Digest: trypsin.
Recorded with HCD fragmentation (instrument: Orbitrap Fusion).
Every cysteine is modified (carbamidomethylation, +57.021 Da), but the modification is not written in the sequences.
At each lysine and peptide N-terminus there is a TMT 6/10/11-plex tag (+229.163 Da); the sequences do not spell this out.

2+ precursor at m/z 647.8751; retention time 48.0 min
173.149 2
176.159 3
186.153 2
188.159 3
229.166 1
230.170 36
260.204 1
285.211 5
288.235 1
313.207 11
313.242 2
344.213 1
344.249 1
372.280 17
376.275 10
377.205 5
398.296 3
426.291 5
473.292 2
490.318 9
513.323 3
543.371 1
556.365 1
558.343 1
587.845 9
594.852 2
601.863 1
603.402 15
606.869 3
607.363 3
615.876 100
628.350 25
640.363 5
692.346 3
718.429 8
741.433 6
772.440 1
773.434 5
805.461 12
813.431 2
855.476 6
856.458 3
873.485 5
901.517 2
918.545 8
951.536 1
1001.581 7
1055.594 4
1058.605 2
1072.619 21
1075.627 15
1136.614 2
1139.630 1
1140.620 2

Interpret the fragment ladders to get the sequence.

The precursor, m/z 647.8751 with charge state 2+, has neutral mass 1293.736 Da.

y ladder from the C-terminus, baseline water + proton = 19.018:
y1 376.275: +357.257 = K(+229.16)
y2 490.318: +114.043 = N
y3 603.402: +113.084 = L/I
y4 718.429: +115.027 = D
y5 805.461: +87.032 = S
y6 918.545: +113.084 = L/I
Last y -> MH+ (whole peptide): 376.20 = M(+15.99) with the terminal +229.16

b series, read from the N-terminus, beginning at a proton (1.007):
b1 377.205: +376.198 = M(+15.99) with the terminal +229.16
b 692.346: +315.141 = a gap that may be E + W (this step gives no order)
Step from the last b ion to MH+ less water: 584.39 = an unresolved gap

M[Oxidation]ISDINK, calculated mass 1293.737 Da, is the peptide that was matched. These steps cannot tell L from I.

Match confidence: almost certain, 99%
Fragment assignments: 376.275: y1, 490.318: y2, 603.402: y3, 718.429: y4, 805.461: y5, 918.545: y6, 377.205: b1, 692.346: b4, 473.292: y2-17, 901.517: y6-17, 426.291: b2-64, 513.323: b3-64, 628.350: b4-64, 741.433: b5-64, 855.476: b6-64, 615.876: parent-64^2, 230.170: intact tag